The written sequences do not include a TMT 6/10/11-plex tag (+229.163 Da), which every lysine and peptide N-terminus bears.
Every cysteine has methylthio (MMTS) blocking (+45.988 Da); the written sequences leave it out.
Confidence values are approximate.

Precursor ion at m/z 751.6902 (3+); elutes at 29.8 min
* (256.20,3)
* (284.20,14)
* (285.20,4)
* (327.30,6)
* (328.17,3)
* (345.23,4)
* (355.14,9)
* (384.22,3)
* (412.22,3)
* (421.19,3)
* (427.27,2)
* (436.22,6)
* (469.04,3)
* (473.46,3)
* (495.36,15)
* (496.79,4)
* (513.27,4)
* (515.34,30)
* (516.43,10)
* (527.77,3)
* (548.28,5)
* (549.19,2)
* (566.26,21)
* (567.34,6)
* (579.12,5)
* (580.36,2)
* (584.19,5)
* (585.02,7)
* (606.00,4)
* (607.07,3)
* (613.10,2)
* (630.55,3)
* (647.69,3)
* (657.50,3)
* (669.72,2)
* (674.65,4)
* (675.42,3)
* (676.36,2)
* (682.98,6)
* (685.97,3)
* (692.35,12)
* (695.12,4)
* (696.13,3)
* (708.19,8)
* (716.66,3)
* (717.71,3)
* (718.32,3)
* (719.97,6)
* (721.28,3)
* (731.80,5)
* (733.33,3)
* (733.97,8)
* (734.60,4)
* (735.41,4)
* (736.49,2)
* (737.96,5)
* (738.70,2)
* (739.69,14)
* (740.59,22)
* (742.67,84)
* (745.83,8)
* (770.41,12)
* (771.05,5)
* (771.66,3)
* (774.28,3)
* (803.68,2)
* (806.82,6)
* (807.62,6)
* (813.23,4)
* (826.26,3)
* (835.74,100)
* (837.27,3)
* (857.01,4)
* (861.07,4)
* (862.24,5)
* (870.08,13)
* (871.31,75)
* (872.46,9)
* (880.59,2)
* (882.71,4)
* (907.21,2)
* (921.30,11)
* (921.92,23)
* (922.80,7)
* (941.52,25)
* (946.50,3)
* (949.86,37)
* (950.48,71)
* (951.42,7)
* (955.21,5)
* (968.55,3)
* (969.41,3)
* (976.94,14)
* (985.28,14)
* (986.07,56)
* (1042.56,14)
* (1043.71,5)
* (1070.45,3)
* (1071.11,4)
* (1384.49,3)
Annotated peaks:
y6 692.35
y9^2 +CVN 527.77
y12^2 +PGR 682.98
y14^2 +CR 835.74
y15^2 +A 871.31
b1 +D 345.23
b3 +PA 513.27
b4 +A 584.19
b5 +C 733.33
b3-18 495.36
b4-18 566.26
b16-18^2 or b16-17^2 949.86
parent-18^3 745.83
b4-18 isotope 567.34
Rank 1: DPAACRPGRCVNLPGSYR (0.90)
Matched intensity: 30%; Source protein: Latent-transforming growth factor beta-binding protein 3 (LTBP3, Q9NS15); Location: 1088-1105; Measured neutral mass: 2252.049 Da

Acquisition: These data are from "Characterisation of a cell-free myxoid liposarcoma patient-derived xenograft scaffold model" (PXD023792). Material from Homo sapiens was analysed. Conditions of this sample: material: decellularised tumour scaffold; clinical group: myxoid liposarcoma. Proteins were proteolysed with trypsin. MS2 spectra: CID, acquired on Orbitrap Fusion. Fragments were measured at unit resolution, so match them within 0.5 m/z.